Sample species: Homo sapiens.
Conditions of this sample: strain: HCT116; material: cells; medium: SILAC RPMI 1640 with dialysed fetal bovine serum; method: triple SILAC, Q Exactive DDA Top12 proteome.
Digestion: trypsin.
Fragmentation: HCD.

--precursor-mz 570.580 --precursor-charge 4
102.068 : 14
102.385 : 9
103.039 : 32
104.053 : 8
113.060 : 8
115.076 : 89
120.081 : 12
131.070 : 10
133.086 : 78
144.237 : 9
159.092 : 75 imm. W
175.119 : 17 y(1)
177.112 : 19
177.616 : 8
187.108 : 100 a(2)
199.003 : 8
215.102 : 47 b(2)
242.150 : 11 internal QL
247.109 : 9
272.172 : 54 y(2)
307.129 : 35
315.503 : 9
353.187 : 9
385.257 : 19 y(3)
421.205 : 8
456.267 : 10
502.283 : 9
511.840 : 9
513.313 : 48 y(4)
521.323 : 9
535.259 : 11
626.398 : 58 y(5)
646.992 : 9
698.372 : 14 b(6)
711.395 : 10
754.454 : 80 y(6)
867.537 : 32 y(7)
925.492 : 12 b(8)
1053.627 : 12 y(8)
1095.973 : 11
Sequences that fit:
1. DVIEQLNLVTTWLQLQIPR | good
Modifications: none | Calculated mass: 2278.2685 Da | Bond coverage: 11 of 18 | From protein: Proteasome activator complex subunit 1 (PSME1, Q06323) | Order not shown by the fragments: D1-V2, I3-L6, N7-L8, V9-T11